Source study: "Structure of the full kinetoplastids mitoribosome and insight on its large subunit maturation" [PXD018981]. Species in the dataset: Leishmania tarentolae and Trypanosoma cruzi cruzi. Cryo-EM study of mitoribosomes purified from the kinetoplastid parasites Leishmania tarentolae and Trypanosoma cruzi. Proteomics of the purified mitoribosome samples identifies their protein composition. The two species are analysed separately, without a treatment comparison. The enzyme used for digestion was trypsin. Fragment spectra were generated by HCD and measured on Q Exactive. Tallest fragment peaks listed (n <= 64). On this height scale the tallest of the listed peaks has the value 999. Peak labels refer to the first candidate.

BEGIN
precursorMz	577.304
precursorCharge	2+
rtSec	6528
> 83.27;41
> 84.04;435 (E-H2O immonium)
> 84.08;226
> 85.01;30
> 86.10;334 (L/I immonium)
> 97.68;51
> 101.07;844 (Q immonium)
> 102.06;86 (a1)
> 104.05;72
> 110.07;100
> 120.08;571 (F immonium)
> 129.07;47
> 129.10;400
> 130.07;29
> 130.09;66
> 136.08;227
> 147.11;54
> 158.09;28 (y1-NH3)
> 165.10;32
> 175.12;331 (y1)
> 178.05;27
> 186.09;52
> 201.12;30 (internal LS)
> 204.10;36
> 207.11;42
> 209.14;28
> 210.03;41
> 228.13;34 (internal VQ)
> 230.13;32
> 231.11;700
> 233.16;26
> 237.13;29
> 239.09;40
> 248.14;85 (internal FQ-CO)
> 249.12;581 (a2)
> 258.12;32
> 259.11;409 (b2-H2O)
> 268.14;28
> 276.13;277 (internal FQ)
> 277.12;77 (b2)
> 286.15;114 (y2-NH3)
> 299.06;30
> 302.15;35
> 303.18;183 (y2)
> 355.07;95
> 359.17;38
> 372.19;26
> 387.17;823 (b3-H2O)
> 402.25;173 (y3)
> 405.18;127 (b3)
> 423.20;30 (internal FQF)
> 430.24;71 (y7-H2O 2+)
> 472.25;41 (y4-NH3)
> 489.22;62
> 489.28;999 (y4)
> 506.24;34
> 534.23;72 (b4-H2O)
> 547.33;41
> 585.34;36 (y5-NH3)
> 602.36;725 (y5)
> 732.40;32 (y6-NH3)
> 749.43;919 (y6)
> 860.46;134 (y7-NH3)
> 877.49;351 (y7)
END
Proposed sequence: EFQFLSVQR
Reliability: 99%
Other candidates: -
Modified residues: none | Molecular formula: C53H80N14O15 | Calculated mass: 1152.5928 Da | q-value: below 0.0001 | From protein: Uncharacterized protein (LtaPh_0301400, A0A640KCN9) | Taxon: Leishmania tarentolae | Measured neutral mass: 1152.593 Da